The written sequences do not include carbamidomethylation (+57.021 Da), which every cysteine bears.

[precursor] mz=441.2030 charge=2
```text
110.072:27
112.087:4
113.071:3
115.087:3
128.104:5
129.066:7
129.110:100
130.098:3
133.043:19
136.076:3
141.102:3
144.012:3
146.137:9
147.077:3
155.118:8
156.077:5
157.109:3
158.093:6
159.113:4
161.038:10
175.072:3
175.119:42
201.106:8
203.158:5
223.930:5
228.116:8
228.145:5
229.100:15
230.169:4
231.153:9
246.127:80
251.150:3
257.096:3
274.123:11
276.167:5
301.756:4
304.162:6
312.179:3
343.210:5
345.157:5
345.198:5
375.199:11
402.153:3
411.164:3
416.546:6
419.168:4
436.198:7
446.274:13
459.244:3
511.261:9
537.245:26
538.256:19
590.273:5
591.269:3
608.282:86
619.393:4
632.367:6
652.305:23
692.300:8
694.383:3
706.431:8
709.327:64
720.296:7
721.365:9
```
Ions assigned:
175.119 → y1 +R
276.167 → y2 +T
436.198 → y3 +C
537.245 → y4 +T
608.282 → y5 +A
721.365 → y6 +L
274.123 → b2 +CL
345.157 → b3 +A
157.109 → y1-18
158.093 → y1-17
419.168 → y3-17
590.273 → y5-18
133.043 → a1
246.127 → a2
112.087 → R-17 immonium
Plausible peptides:
1. CLATCTR, 0.99
Mods: only the fixed ones | Monoisotopic mass: 880.3895 Da | Explained intensity: 39% | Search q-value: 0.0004 | From protein: Pyridoxine-5'-phosphate oxidase (PNPO, Q9NVS9) | Termini: one end was not made by the enzyme | Residues whose order the peaks leave open: none

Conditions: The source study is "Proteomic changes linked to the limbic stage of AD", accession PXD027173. In terms of species, the sample is from Homo sapiens. Recorded for this sample: material: brain tissue, entorhinal cortex; clinical group: Alzheimer's disease (Braak stage III-IV); extract: NAS-d3 chemical acetylation, unenriched peptides (global proteome and acetylome). The proteins had been digested by trypsin. MS/MS on Q Exactive HF, fragmentation by HCD.